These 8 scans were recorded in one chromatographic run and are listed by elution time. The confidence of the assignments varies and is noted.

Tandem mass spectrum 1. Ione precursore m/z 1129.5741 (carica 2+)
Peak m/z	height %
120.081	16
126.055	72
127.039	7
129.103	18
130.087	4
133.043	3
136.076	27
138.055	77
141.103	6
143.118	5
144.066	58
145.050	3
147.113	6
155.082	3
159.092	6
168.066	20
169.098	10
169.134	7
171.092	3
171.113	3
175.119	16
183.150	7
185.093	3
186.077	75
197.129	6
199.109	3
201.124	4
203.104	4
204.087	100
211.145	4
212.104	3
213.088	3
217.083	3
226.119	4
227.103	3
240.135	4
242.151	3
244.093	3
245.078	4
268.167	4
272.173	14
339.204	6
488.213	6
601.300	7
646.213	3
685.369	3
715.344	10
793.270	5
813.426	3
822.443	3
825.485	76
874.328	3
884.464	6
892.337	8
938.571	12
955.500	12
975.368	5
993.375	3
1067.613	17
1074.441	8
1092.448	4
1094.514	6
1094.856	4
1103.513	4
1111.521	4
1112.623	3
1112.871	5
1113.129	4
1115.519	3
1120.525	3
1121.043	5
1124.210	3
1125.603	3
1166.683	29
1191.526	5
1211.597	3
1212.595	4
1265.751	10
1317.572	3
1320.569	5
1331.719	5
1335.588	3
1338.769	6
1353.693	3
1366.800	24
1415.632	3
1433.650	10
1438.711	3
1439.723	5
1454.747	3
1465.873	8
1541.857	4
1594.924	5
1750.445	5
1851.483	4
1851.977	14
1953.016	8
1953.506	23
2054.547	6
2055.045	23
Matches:
* DESC(+57.02)TAEVTVVELPPEIITR [almost certain]
Fragment assignments: 133.04 [immonium C(cam)]; 175.12 [y1]; 217.08 [a2]; 245.08 [b2]; 646.21 [b6-H2O]; 793.27 [b7]; 825.49 [y7]; 874.33 [b8-H2O]; 892.34 [b8]; 938.57 [y8]; 955.50 [y17-NH3^2+]; 975.37 [b9-H2O]; 1067.61 [y9]; 1074.44 [b10-H2O]; 1092.45 [b10]; 1166.68 [y10]; 1191.53 [b11]; 1265.75 [y11]; 1320.57 [b12]; 1366.80 [y12]; 1415.63 [b13-H2O]; 1433.65 [b13]; 1465.87 [y13]; 1594.92 [y14]

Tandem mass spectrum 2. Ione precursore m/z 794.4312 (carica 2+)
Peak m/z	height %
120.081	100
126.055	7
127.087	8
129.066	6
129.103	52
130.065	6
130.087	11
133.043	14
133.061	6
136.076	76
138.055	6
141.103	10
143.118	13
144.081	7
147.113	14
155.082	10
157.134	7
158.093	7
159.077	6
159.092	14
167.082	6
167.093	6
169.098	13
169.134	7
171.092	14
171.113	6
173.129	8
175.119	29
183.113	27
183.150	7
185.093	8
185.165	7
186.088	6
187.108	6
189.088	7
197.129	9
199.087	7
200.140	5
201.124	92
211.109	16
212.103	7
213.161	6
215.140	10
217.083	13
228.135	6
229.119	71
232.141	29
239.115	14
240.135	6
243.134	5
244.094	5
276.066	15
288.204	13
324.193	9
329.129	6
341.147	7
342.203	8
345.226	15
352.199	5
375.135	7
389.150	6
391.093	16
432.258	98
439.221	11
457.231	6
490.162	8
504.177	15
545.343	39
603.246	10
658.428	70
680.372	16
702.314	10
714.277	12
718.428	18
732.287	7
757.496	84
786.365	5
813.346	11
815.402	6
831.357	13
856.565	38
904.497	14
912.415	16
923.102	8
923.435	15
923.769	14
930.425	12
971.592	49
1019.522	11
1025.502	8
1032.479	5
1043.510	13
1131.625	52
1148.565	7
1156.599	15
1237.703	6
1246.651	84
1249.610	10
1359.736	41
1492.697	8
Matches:
* EVLDC(+57.02)DVVLISIGR [almost certain]
Fragment assignments: 133.04 [immonium C(cam)]; 143.12 [IG-CO internal]; 158.09 [y1-NH3]; 171.11 [IG internal]; 175.12 [y1]; 185.17 [VL-CO internal]; 201.12 [a2]; 211.11 [b2-H2O]; 213.16 [VL internal]; 229.12 [b2]; 232.14 [y2]; 276.07 [DC(+57.02) internal]; 324.19 [b3-H2O]; 342.20 [b3]; 345.23 [y3]; 375.14 [C(+57.02)DV internal]; 389.15 [LDC(+57.02) internal]; 391.09 [DC(+57.02)D internal]; 432.26 [y4]; 439.22 [b4-H2O]; 457.23 [b4]; 490.16 [DC(+57.02)DV internal]; 504.18 [LDC(+57.02)D internal]; 545.34 [y5]; 658.43 [y6]; 680.37 [y12^2+]; 714.28 [b6-H2O]; 732.29 [b6]; 757.50 [y7]; 813.35 [b7-H2O]; 831.36 [b7]; 856.57 [y8]; 912.42 [b8-H2O]; 930.43 [b8]; 971.59 [y9]; 1025.50 [b9-H2O]; 1043.51 [b9]; 1131.63 [y10]; 1156.60 [b10]; 1246.65 [y11]; 1359.74 [y12]

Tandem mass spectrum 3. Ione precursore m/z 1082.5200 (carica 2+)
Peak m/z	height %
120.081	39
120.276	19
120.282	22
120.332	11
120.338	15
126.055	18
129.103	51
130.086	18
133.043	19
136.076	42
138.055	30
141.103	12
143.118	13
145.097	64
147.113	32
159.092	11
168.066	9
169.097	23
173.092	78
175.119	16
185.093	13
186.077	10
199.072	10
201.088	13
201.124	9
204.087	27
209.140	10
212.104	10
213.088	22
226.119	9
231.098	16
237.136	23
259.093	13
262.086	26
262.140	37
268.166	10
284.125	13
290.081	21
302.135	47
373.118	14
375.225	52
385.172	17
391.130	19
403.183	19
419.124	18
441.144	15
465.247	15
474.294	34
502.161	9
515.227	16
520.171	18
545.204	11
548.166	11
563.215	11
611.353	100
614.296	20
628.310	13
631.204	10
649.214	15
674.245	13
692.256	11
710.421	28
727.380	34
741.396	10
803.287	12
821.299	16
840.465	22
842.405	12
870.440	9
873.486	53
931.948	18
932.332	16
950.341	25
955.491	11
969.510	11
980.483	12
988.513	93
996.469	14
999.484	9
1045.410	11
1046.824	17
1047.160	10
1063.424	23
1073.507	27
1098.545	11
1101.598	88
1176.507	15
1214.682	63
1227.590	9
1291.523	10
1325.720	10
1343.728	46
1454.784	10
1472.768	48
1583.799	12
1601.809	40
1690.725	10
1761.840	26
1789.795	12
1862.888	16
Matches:
* TAETC(+57.02)EEELIDYVHVLDK [almost certain]
Fragment assignments: 129.10 [y1-H2O]; 130.09 [y1-NH3]; 133.04 [immonium C(cam)]; 136.08 [immonium Y]; 145.10 [a2]; 147.11 [y1]; 173.09 [b2]; 201.09 [AE internal]; 209.14 [VH-CO internal]; 213.09 [ET-H2O internal]; 231.10 [ET internal]; 237.14 [VH internal]; 259.09 [EE internal]; 262.09 [TC(+57.02) internal]; 262.14 [y2]; 284.13 [b3-H2O]; 290.08 [C(+57.02)E internal]; 302.14 [b3]; 373.12 [ETC(+57.02)-H2O internal]; 375.23 [y3]; 385.17 [b4-H2O]; 391.13 [ETC(+57.02) internal]; 403.18 [b4]; 419.12 [C(+57.02)EE internal]; 465.25 [HVLD internal]; 474.29 [y4]; 515.23 [DYVH internal]; 520.17 [ETC(+57.02)E internal]; 545.20 [b5-H2O]; 548.17 [C(+57.02)EEE internal]; 563.22 [b5]; 611.35 [y5]; 674.25 [b6-H2O]; 692.26 [b6]; 710.42 [y6]; 803.29 [b7-H2O]; 821.30 [b7]; 873.49 [y7]; 931.95 [y15^2+]; 932.33 [b8-H2O]; 950.34 [b8]; 988.51 [y8]; 996.47 [y16^2+]; 1045.41 [b9-H2O]; 1063.42 [b9]; 1073.51 [p-H2O^2+]; 1101.60 [y9]; 1176.51 [b10]; 1214.68 [y10]; 1325.72 [y11-H2O]; 1343.73 [y11]; 1472.77 [y12]; 1583.80 [y13-H2O]; 1601.81 [y13]; 1690.73 [b14]; 1761.84 [y14]; 1789.80 [b15]; 1862.89 [y15]

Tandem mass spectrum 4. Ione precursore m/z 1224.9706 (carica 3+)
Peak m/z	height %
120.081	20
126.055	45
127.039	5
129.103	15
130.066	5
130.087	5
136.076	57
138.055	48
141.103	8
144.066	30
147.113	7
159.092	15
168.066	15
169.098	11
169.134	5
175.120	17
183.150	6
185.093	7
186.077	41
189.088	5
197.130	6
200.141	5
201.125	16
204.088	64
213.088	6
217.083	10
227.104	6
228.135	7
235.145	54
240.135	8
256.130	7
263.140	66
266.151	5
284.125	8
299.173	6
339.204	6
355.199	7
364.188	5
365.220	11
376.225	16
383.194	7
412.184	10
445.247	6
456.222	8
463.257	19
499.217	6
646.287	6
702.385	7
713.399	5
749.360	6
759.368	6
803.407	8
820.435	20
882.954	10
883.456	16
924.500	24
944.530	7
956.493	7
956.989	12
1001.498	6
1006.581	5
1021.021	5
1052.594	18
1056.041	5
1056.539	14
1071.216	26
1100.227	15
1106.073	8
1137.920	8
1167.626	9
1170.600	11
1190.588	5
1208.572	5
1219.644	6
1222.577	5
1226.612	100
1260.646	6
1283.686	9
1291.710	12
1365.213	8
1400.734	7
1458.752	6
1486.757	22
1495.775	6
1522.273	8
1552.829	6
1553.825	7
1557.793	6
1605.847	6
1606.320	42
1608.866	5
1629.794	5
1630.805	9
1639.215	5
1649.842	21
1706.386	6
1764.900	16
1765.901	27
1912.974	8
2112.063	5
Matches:
* VYISPAAGDAYLLEVAQFPDSAQVDKPTQFYIR [highly likely]
Fragment assignments: 120.08 [immonium F]; 136.08 [immonium Y]; 175.12 [y1]; 235.15 [a2]; 240.14 [PAA internal]; 256.13 [SPA internal]; 263.14 [b2]; 299.17 [VAQ internal]; 364.19 [YIS internal]; 376.23 [b3]; 412.18 [PAAGD internal]; 445.25 [b4-H2O]; 463.26 [b4]; 499.22 [PDSAQ internal]; 702.39 [b7]; 882.95 [y15^2+]; 883.46 [y15^2+ isotope]; 924.50 [y7]; 956.49 [y16^2+]; 956.99 [y16^2+ isotope]; 1052.59 [y8]; 1056.04 [y18^2+]; 1167.63 [y9]; 1552.83 [y13]; 1553.83 [y13 isotope]; 1649.84 [y14-H2O]; 1764.90 [y15]; 1765.90 [y15 isotope]

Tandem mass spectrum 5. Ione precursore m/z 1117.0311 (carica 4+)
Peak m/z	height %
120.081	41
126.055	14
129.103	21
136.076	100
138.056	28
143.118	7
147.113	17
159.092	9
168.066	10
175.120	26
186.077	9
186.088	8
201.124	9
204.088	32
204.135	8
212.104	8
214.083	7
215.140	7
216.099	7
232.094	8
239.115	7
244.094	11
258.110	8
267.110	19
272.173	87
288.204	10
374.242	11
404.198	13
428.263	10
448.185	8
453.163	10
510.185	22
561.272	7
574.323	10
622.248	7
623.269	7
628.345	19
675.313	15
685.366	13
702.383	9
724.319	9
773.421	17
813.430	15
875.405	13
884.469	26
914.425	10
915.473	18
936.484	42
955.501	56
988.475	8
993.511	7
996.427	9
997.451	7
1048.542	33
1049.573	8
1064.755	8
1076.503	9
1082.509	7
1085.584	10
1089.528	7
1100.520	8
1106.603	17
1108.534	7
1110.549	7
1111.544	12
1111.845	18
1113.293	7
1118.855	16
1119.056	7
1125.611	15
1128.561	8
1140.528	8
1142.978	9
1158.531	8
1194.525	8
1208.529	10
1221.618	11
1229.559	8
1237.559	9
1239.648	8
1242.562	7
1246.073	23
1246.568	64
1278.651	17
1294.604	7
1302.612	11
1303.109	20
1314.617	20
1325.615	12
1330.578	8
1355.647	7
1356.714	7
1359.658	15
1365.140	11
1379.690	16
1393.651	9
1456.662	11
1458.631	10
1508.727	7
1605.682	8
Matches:
* HEYLAESEELEHWIQEQYAAASSEDYGQDYEHLLILR [about even]
Fragment assignments: 136.08 [immonium Y]; 159.09 [immonium W]; 175.12 [y1]; 239.12 [a2]; 267.11 [b2]; 288.20 [y2]; 374.24 [y6-NH3^2+]; 675.31 [b16^3+]; 1076.50 [b17^2+]; 1330.58 [b11]; 1356.71 [y11]
Further peaks fit a co-eluting peptide: FGNEINPDGSYTYFYETNNGIAAQEQGVPR (3+), giving 272.17 [y2]; 428.26 [y4]; 448.19 [b4]; 561.27 [b5]; 685.37 [y6]; 813.43 [y7]; 955.50 [y9]; 1125.61 [y11]; 1239.65 [y12]; 1458.63 [b13]; 1605.68 [b14]

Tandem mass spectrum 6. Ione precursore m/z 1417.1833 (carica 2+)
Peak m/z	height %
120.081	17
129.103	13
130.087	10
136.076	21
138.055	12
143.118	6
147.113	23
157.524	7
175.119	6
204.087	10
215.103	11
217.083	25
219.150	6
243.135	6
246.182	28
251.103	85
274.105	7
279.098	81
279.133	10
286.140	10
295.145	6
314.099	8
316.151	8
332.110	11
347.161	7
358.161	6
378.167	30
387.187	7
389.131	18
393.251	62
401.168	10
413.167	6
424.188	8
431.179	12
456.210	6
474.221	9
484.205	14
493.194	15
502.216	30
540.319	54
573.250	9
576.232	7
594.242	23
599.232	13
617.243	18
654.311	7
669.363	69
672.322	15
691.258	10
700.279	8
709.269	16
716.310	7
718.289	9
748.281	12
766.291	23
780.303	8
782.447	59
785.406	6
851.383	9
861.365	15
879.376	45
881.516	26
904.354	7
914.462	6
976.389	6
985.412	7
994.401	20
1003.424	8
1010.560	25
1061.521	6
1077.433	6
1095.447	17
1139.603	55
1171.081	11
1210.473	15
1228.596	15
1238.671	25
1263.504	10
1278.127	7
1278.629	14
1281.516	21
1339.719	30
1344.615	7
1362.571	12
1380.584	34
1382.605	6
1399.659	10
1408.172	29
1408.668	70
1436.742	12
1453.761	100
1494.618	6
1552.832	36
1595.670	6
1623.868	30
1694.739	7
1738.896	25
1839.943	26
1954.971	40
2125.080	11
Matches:
* DYVDTDGLDTDAVNTVEEVIEFFVK [almost certain]
Fragment assignments: 120.08 [immonium F]; 129.10 [y1-H2O]; 130.09 [y1-NH3]; 136.08 [immonium Y]; 147.11 [y1]; 215.10 [VD internal]; 217.08 [DT internal]; 243.14 [IE internal]; 246.18 [y2]; 251.10 [a2]; 274.11 [TDG internal]; 279.10 [b2]; 286.14 [DGL internal]; 295.15 [FF internal]; 314.10 [DTD-H2O internal]; 316.15 [VDT internal]; 332.11 [DTD internal]; 358.16 [VEE internal]; 378.17 [b3]; 387.19 [TDGL internal]; 389.13 [DTDG internal]; 393.25 [y3]; 401.17 [DGLD internal]; 424.19 [EFF internal]; 431.18 [VDTD internal]; 493.19 [b4]; 540.32 [y4]; 576.23 [b5-H2O]; 594.24 [b5]; 669.36 [y5]; 691.26 [b6-H2O]; 709.27 [b6]; 748.28 [b7-H2O]; 766.29 [b7]; 782.45 [y6]; 851.38 [a8]; 861.37 [b8-H2O]; 879.38 [b8]; 881.52 [y7]; 976.39 [b9-H2O]; 994.40 [b9]; 1010.56 [y8]; 1077.43 [b10-H2O]; 1095.45 [b10]; 1139.60 [y9]; 1171.08 [y21^2+]; 1210.47 [b11]; 1228.60 [y22^2+]; 1238.67 [y10]; 1263.50 [b12-H2O]; 1278.13 [y23^2+]; 1278.63 [y23^2+ isotope]; 1281.52 [b12]; 1339.72 [y11]; 1362.57 [b13-H2O]; 1380.58 [b13]; 1408.17 [p-H2O^2+]; 1408.67 [p-NH3^2+]; 1436.74 [y12-NH3]; 1453.76 [y12]; 1494.62 [b14]; 1552.83 [y13]; 1595.67 [b15]; 1623.87 [y14]; 1694.74 [b16]; 1738.90 [y15]; 1839.94 [y16]; 1954.97 [y17]; 2125.08 [y19]

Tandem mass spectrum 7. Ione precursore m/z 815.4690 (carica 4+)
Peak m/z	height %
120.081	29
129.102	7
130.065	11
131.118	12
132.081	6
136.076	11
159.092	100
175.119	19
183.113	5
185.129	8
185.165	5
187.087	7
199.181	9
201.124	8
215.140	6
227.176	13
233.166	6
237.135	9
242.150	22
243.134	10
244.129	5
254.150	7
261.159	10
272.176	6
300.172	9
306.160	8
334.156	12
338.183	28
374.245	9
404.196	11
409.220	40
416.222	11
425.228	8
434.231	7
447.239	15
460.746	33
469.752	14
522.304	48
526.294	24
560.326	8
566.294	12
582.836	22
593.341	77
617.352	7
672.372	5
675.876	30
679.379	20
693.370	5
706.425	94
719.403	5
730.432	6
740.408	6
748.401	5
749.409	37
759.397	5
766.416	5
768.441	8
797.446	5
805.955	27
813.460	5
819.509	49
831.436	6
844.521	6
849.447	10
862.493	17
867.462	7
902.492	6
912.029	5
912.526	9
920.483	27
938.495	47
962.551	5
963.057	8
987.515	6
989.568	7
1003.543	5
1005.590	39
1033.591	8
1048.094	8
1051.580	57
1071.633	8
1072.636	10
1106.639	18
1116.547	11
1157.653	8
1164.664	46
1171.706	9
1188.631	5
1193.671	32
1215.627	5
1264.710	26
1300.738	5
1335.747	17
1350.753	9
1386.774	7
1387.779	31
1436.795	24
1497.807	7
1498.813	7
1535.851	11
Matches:
* VHSLEISTAIIWFILVTAASTWLLALAYR [almost certain]
Fragment assignments: 120.08 [immonium F]; 136.08 [immonium Y]; 159.09 [immonium W]; 175.12 [y1]; 183.11 [SL-H2O internal]; 185.13 [AI internal]; 199.18 [II-CO internal]; 201.12 [SL internal]; 215.14 [LE-CO internal]; 227.18 [II internal]; 233.17 [FI-CO internal]; 237.14 [b2]; 243.13 [LE internal]; 244.13 [TAA internal]; 261.16 [FI internal]; 272.18 [IW-CO internal]; 300.17 [IW internal]; 306.16 [b3-H2O]; 334.16 [WF internal]; 338.18 [y2]; 374.25 [FIL internal]; 409.22 [y3]; 425.23 [b8-H2O^2+]; 434.23 [b8^2+]; 447.24 [IWF internal]; 460.75 [b9-H2O^2+]; 469.75 [b9^2+]; 522.30 [y4]; 526.29 [b10^2+]; 560.33 [IIWF internal]; 566.29 [b5]; 582.84 [b11^2+]; 593.34 [y5]; 675.88 [b12^2+]; 679.38 [b6]; 706.43 [y6]; 740.41 [b13-H2O^2+]; 748.40 [b7-H2O]; 749.41 [b13^2+]; 766.42 [b7]; 768.44 [y14^2+]; 805.96 [b14^2+]; 819.51 [y7]; 849.45 [b8-H2O]; 862.49 [b15^2+]; 867.46 [b8]; 912.03 [b16^2+]; 912.53 [b16^2+ isotope]; 920.48 [b9-H2O]; 938.50 [b9]; 962.55 [b17^2+]; 963.06 [b17^2+ isotope]; 1005.59 [y8]; 1033.59 [b19^2+]; 1048.09 [y18^2+]; 1051.58 [b10]; 1106.64 [y9]; 1164.66 [b11]; 1193.67 [y10]; 1264.71 [y11]; 1335.75 [y12]; 1350.75 [b12]; 1436.80 [y13]; 1497.81 [b13]; 1498.81 [b13 isotope]; 1535.85 [y14]
Further peaks fit a co-eluting peptide: LQSEVEVLIIDLEK (2+), giving 242.15 [b2]; 617.35 [y5]; 730.43 [y6]; 1071.63 [y9]; 1386.77 [y12]

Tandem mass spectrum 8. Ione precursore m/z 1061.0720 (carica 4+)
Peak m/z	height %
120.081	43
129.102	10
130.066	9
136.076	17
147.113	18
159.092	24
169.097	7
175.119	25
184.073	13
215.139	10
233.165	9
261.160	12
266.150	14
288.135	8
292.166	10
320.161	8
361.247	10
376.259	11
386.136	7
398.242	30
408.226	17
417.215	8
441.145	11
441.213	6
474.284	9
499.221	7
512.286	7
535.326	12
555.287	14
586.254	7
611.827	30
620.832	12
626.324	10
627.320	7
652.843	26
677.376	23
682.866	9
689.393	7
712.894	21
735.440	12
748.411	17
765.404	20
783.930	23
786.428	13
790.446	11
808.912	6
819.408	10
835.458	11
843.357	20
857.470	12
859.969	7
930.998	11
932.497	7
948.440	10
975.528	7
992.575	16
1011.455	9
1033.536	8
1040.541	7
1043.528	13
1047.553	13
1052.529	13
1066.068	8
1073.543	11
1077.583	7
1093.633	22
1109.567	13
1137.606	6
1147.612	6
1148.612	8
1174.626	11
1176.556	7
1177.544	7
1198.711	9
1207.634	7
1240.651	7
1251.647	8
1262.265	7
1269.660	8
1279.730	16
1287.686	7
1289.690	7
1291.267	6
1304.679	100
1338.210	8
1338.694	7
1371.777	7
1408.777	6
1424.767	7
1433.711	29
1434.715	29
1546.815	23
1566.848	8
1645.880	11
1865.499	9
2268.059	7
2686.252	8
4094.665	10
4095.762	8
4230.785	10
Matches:
* AAPPAPALTSSFASLLAFFSSLFSTLVLEPSQQVYQWIR [highly likely]
Fragment assignments: 120.08 [immonium F]; 136.08 [immonium Y]; 159.09 [immonium W]; 175.12 [y1]; 266.15 [APP internal]; 408.23 [b5]; 441.21 [PSQQ internal]; 474.28 [y3]; 652.84 [y10^2+]; 689.39 [b8]; 765.40 [y5]; 790.45 [b9]; 1047.55 [y17^2+]; 1147.61 [y19^2+]; 1207.63 [y9]; 1251.65 [b14-H2O]; 1269.66 [b14]; 1304.68 [y10]; 1338.21 [y22^2+]; 1433.71 [y11]; 1434.72 [y11 isotope]; 1546.82 [y12]; 1566.85 [b17]; 1645.88 [y13]

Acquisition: The sample was sourced from Bombyx mori. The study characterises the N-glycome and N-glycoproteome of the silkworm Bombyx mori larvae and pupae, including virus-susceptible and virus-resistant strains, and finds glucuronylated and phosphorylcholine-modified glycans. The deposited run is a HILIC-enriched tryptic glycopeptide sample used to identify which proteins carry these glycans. Sample details: extract: HILIC glycopeptide enrichment, trypsin in-solution digest. Proteins were cut into peptides with trypsin. Instrument: Q Exactive HF, HCD.